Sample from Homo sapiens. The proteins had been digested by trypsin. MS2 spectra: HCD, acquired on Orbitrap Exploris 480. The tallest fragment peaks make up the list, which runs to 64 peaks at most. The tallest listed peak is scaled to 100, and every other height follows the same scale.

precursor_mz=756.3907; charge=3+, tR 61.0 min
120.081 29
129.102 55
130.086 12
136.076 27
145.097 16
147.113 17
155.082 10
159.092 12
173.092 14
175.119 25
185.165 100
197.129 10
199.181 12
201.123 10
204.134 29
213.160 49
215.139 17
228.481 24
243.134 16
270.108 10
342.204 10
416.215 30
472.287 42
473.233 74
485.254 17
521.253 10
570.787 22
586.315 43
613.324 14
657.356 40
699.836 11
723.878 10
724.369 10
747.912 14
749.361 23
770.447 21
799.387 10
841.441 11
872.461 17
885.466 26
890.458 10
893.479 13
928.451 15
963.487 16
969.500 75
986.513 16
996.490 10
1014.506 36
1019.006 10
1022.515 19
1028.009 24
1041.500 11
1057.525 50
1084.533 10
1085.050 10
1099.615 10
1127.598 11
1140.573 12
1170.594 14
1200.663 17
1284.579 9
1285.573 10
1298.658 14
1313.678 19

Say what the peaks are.
a2 at 185.165; y5 at 473.233; y1-H2O at 129.102; b2 at 213.160; y6 at 586.315; y7 at 657.356; y10 at 1014.506; y4 at 416.215; y2 at 204.134; immonium F at 120.081; y9 at 885.466; y19^2 at 1028.009; b13^2 at 749.361; b10^2 at 570.787; y8 at 770.447; y13 at 1313.678; y1 at 147.113; int(LE-CO) at 215.139; y18^2 at 963.487; int(LE) at 243.134; y1-NH3 at 130.086; b10 at 1140.573; b15^2 at 841.441; y11 at 1127.598; b3 at 342.204; int(GPD) at 270.108; y20^2 at 1084.533; int(GP) at 155.082; y19-H2O^2 at 1019.006; y10-H2O at 996.490

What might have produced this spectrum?
VLEFKAHEGEIEDLALGPDGK (confidence 99%)